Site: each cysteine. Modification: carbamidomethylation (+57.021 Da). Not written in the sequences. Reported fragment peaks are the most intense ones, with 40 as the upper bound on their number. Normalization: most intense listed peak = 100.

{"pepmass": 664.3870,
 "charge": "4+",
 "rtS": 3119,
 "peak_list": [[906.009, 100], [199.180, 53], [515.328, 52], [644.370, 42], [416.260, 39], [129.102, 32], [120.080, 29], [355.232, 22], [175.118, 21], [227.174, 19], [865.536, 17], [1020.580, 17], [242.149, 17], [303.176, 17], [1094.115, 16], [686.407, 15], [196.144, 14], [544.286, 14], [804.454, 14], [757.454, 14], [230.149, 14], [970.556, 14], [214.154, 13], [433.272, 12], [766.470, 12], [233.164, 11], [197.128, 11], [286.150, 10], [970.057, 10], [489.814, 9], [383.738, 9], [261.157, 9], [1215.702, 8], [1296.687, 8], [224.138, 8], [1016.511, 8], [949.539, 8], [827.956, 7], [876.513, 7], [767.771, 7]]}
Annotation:
175.118,y1 +R
303.176,y2 +Q
416.260,y3 +I
515.328,y4 +V
644.370,y5 +E
757.454,y6 +L
1215.702,y10
686.407,y11++ +R
906.009,y15++
970.057,y16++ +K
1020.580,y17++ +T
1094.115,y18++ +F
227.174,b2 +LL
355.232,b3 +Q
949.539,b16++
286.150,y2-NH3
199.180,a2
197.128,int(PV)
214.154,int(LQ-CO)
230.149,int(TK)
233.164,int(IF-CO)
242.149,int(LQ)
261.157,int(IF)
120.080,imm(F)
970.556,y16++ isotope
Ranking:
- LLQIFTKPVQDRPTLFLEVIQR - 99%
Modifications: none
Error: -4.9 ppm
Explained intensity: 76%
Protein match: 4-hydroxyphenylpyruvate dioxygenase (HPD, P32754)
Neutral mass: 2653.519 Da

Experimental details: The biological source of the sample is Homo sapiens. For these spectra the fragmentation method was HCD.